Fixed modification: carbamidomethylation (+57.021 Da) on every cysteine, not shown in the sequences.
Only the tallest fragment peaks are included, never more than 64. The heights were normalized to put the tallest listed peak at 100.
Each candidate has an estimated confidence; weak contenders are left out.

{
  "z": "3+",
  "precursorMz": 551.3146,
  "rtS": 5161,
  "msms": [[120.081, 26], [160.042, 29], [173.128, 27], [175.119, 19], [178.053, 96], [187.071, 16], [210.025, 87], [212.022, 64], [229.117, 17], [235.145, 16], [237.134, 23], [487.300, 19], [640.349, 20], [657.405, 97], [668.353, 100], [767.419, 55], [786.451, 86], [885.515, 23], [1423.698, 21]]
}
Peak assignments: {"120.081": "imm F", "175.119": "y1", "187.071": "internal EG", "229.117": "internal VE", "237.134": "b2", "487.300": "y4", "640.349": "b12^2+", "657.405": "y6", "668.353": "b6", "767.419": "b7", "786.451": "y7", "885.515": "y8"}
Candidate: HVVFGQVVEGLNVVR
Confidence: 99%
Molecular formula: C75H122N22O20 | Calculated monoisotopic mass: 1650.9206 Da | Share of listed intensity explained: 60% | Backbone bonds with an ion: 8 of 14 | Protein: Peptidyl-prolyl cis-trans isomerase CYP19-1 (CYP19-1, Q38900) | Residues: 134-148 | Precursor neutral mass: 1650.922 Da

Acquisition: The biological source of the sample is Arabidopsis thaliana. The study looks for proteins that interact with the cellulose synthase complex in Arabidopsis. It uses GFP-Trap co-immunoprecipitation from seedlings expressing YFP-CESA6 as bait, with a plasma membrane marker, LTi6b-GFP, as the control, followed by LC-MS/MS. 10-day-old seedlings homogenised in Co-IP buffer; 5 mg protein incubated with GFP-Trap A beads, washed, on-bead trypsin digestion with DTT reduction and iodoacetamide alkylation; LC-MS/MS on Q Exactive; Proteome Discoverer 2.4 search. The sample: material: seedlings; genotype: expressing LTi6b-GFP; treatment: control bait LTi6b-GFP; time: 10 days old; extract: GFP-Trap immunoprecipitation, on-bead trypsin digest. Digested with trypsin. MS/MS on Q Exactive, fragmentation by HCD.